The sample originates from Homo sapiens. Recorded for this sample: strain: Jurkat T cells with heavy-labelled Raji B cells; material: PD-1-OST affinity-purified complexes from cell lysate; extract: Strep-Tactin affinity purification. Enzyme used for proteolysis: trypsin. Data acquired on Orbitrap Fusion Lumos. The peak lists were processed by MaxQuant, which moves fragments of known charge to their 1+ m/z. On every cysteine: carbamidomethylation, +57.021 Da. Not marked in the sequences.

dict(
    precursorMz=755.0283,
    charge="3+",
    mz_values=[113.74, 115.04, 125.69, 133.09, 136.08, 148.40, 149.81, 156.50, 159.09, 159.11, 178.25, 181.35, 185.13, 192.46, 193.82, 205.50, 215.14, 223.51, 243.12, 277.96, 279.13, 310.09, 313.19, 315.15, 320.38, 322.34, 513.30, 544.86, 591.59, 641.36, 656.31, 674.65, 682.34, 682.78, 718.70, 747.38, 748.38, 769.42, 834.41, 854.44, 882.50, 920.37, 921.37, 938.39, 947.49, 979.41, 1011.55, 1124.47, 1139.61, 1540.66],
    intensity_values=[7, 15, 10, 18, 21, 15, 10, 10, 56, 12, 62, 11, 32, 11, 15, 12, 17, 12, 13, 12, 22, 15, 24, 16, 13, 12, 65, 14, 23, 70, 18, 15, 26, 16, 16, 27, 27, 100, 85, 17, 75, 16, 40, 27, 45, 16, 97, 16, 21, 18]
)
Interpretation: QNK[+8.0142]DDEAEWQELQQSIQR[+10.0083]
Match confidence: almost certain, 99%
Alternatives: none in contention
Modifications: a heavy SILAC label on K3 and a heavy SILAC label on R18
Mass error: -0.0 ppm
Explained intensity: 48%
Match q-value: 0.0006
Source protein: Translocation protein SEC63 homolog (SEC63, Q9UGP8)
What each peak is: y1 at 185.13, y2 at 313.19, y4 at 513.30, y5 at 641.36, y6 at 769.42, y7 at 882.50, y8 at 1011.55, y9 at 1139.61, b8 at 938.39, b9 at 1124.47, b8-17 at 921.37, b11-17^2 at 682.78, WQ internal at 315.15, immonium W at 159.09